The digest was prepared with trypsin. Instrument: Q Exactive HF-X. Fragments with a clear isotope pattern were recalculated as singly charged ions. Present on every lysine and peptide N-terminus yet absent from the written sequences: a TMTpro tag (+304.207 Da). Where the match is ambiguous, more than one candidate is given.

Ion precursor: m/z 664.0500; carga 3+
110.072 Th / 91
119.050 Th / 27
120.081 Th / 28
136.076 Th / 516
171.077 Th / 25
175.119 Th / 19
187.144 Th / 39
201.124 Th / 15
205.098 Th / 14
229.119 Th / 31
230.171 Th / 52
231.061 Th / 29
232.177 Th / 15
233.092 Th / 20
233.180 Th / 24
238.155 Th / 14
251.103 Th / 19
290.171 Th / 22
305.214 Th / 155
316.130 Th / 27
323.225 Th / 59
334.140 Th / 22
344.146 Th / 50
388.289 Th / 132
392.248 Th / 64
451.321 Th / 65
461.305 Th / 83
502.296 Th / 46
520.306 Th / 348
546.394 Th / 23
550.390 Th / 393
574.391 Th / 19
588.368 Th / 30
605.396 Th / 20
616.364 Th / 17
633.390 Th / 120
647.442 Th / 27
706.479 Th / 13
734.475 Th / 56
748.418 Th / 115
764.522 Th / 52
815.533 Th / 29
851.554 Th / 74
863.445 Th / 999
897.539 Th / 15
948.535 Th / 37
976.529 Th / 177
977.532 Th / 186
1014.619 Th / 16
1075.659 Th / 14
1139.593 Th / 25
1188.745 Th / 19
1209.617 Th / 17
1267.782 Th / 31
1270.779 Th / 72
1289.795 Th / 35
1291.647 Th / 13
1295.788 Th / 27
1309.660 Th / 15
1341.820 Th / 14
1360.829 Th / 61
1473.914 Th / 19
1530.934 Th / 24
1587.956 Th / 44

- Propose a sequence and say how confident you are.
  SQIDDLYSTIKV (high, 99%)

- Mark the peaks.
  136.076 -> imm. Y, 201.124 -> internal ID-CO, 229.119 -> internal ID, 231.061 -> internal DD, 233.092 -> internal YS-H2O, 251.103 -> internal YS, 305.214 -> cleaved tag, 344.146 -> internal IDD, 392.248 -> b(1)+, 502.296 -> b(2)-H2O+, 520.306 -> b(2)+, 546.394 -> internal IK, 550.390 -> y(2)+, 605.396 -> a(3)+, 616.364 -> b(3)-NH3+, 633.390 -> b(3)+, 647.442 -> internal TIK, 734.475 -> internal STIK, 748.418 -> b(4)+, 764.522 -> y(4)+, 851.554 -> y(5)+, 863.445 -> b(5)+, 948.535 -> a(6)+, 976.529 -> b(6)+, 977.532 -> b(6)+ isotope, 1014.619 -> y(6)+, 1139.593 -> b(7)+, 1309.660 -> b(9)-H2O+

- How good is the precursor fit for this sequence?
  We calculate m/z 664.0499, so the error is +0.1 ppm.

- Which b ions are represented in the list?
  b1, b2, b3, b4, b5, b6 and b7.